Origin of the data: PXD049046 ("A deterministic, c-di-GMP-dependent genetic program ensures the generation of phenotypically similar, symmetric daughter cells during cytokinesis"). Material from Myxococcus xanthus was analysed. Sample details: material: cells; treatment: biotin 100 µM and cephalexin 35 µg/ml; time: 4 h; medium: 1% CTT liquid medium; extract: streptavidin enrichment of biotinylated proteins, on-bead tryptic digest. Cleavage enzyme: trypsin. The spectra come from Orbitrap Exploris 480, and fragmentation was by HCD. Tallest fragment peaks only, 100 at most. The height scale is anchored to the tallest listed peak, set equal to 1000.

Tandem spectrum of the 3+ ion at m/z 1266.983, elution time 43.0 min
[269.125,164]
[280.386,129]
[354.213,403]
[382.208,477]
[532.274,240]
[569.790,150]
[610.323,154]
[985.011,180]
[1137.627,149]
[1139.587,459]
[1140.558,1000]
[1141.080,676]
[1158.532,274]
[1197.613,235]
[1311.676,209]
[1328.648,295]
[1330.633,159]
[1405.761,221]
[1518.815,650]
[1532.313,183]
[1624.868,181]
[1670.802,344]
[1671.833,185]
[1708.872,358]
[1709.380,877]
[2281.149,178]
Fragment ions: y4 at 532.274, y10 at 1158.532, y12 +GI at 1328.648, y16 at 1670.802, y22 at 2281.149, y22(2+) at 1141.080, y23(2+) +I at 1197.613, y25(2+) +DI at 1311.676, y29(2+) at 1532.313, y33(2+) at 1709.380, b4 at 269.125, b5 +I at 382.208, b15 at 1405.761, b16 +I at 1518.815
Match: GPGGIPAGENTILDIIPVDQ[+0.9840]VAGATIGITAHAMDVEER (confidence 0.55)
Measured neutral mass: 3797.927 Da